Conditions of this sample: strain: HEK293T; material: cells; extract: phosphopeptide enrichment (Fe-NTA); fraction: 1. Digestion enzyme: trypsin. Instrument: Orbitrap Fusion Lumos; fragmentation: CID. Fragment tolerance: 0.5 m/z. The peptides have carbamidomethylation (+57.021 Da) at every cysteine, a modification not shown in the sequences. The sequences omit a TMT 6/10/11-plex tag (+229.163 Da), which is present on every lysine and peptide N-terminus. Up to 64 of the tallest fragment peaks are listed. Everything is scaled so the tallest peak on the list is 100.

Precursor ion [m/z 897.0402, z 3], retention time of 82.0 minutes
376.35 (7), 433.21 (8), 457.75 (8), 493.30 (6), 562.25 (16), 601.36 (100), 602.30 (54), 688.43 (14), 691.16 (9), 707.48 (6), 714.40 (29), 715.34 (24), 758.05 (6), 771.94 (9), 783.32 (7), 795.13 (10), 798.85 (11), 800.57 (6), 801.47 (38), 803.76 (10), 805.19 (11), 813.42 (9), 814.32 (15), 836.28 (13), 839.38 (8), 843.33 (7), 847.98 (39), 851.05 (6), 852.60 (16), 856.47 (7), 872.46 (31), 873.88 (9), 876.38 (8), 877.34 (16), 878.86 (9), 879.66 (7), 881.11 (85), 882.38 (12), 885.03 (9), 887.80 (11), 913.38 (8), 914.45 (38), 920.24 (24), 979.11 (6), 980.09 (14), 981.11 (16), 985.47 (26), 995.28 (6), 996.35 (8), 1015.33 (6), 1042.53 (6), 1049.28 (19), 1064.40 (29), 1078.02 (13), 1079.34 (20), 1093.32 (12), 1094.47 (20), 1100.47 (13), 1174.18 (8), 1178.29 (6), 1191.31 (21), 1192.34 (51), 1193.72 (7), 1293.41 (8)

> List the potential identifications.
SIEEILADS(ph)EDEEDNEEEER (confidence 99%)

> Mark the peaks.
433.21 (y3) | 493.30 (b7++) | 562.25 (y4) | 688.43 (b4) | 691.16 (y5) | 707.48 (b11-H3PO4++) | 771.94 (b12-H3PO4++) | 783.32 (b5-H2O) | 795.13 (y12++) | 801.47 (b5) | 803.76 (y13-H3PO4++) | 805.19 (y6) | 836.28 (b13-H3PO4++) | 839.38 (y14-H3PO4++) | 852.60 (y13++) | 876.38 (b13-H2O++) | 914.45 (b6) | 920.24 (y7) | 985.47 (b7) | 1015.33 (b16-H3PO4++) | 1049.28 (y8) | 1064.40 (b16++) | 1100.47 (b8) | 1178.29 (y9) | 1293.41 (y10)

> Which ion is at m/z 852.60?
m/z 852.60 corresponds to y13++, i.e. the last 13 residues (DSEDEEDNEEEER), charge 2+.

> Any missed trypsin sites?
Missed sites: 0.

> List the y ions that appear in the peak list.
y3, y4, y5, y6, y7, y8, y9, y10, y12 and y13.

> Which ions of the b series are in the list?
b4, b5, b6, b7, b8 and b16.